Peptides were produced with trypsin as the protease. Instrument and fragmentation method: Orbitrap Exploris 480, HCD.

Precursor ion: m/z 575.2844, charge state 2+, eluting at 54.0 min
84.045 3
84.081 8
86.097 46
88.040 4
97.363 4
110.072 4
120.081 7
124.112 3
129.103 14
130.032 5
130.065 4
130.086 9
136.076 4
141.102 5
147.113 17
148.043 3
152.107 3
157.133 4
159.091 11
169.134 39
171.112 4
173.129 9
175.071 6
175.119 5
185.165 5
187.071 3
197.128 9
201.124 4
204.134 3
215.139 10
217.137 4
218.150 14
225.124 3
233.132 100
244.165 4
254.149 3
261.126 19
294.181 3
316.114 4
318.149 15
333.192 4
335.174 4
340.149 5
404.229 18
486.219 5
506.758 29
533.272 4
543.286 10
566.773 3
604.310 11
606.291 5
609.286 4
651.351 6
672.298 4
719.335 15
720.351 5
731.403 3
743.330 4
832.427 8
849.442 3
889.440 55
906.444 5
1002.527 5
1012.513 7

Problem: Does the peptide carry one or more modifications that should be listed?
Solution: Yes, it carries oxidation on M1.

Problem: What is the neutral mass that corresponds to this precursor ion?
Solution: It is 1148.554 Da, since (m/z − 1.00728) × 2 gives that value.

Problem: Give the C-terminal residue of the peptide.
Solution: It is lysine (K).

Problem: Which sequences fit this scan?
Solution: M[Oxidation]IGLDAEWAK
P(correct): 99%

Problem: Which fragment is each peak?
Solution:
ion	m/z
Imm-E-H2O	84.045
Imm-K-NH3	84.081
Imm-L/I	86.097
Imm-D	88.040
y1-H2O	129.103
y1-NH3	130.086
y1	147.113
Imm-W	159.091
int IG	171.112
int DA	187.071
b2-CH4SO	197.128
y2-NH3	201.124
y2	218.150
a2	233.132
b3-CH4SO	254.149
b2	261.126
int DAE	316.114
b3	318.149
y3	404.229
y4	533.272
prec-CH4SO(2+)	543.286
prec-NH3(2+)	566.773
y5	604.310
y6	719.335
y7	832.427
y8	889.440
y9	1002.527

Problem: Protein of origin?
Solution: L-aspartate-binding protein / L-glutamate-binding protein / L-glutamine-binding protein / L-asparagine-binding protein (Pden_0793, A1B061), residues 287 to 296.

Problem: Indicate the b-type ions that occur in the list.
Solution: b2 and b3.